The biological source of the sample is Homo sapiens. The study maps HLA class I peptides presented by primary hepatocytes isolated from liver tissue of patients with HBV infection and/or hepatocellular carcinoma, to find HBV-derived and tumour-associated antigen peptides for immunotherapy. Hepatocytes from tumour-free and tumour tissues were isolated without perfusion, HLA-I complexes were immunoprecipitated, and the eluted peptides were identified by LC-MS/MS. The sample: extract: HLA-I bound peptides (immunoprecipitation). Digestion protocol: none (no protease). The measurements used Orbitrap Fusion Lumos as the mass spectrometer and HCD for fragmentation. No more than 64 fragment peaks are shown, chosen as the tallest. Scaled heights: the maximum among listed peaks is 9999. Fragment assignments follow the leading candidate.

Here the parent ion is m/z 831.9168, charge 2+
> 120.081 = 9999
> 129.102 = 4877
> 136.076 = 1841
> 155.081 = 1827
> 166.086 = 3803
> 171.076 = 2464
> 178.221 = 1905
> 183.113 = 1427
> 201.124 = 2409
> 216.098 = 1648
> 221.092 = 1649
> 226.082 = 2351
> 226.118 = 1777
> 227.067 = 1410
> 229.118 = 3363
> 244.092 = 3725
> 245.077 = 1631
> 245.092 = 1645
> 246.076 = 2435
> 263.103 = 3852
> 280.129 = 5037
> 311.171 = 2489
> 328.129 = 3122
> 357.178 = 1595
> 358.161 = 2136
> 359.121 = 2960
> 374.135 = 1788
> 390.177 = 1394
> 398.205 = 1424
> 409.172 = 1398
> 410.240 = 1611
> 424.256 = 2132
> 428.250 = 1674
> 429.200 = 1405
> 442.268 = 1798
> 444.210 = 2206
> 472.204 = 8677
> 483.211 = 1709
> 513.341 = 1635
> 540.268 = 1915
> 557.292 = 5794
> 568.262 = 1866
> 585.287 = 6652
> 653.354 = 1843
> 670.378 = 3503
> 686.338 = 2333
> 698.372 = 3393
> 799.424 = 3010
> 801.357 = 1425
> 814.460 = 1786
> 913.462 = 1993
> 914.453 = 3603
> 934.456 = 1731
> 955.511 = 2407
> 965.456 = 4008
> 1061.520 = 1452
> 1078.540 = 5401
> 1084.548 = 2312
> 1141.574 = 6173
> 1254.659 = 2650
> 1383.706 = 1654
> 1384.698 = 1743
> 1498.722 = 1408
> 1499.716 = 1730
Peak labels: 166.086 = y(1) | 280.129 = y(2) | 409.172 = y(3) | 965.456 = y(8) | 1078.540 = y(9) | 229.118 = b(2) | 358.161 = b(3) | 472.204 = b(4) | 585.287 = b(5) | 698.372 = b(6) | 955.511 = b(8) | 1084.548 = b(9) | 1141.574 = b(10) | 1254.659 = b(11) | 1383.706 = b(12) | 263.103 = y(2)-NH3 | 1061.520 = y(9)-NH3 | 568.262 = b(5)-NH3 | 201.124 = a(2) | 444.210 = a(4) | 557.292 = a(5) | 670.378 = a(6) | 216.098 = internal EN-CO | 226.082 = internal EN-H2O | 227.067 = internal DE-H2O | 244.092 = internal EN | 245.077 = internal DE | 357.178 = internal ENI | 359.121 = internal DEN | 429.200 = internal EEGI | 120.081 = F immonium | 1384.698 = b(12) isotope
Possible sequences:
  IDENILKEEGIENF - 99%
Chemical formula: C73H115N17O27
Calculated monoisotopic mass: 1661.8148 Da
Matched intensity: 62%
Bonds covered: 11 of 13
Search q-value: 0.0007
Measured neutral mass: 1661.819 Da
Residues whose order the peaks leave open: I1-D2, K7-E8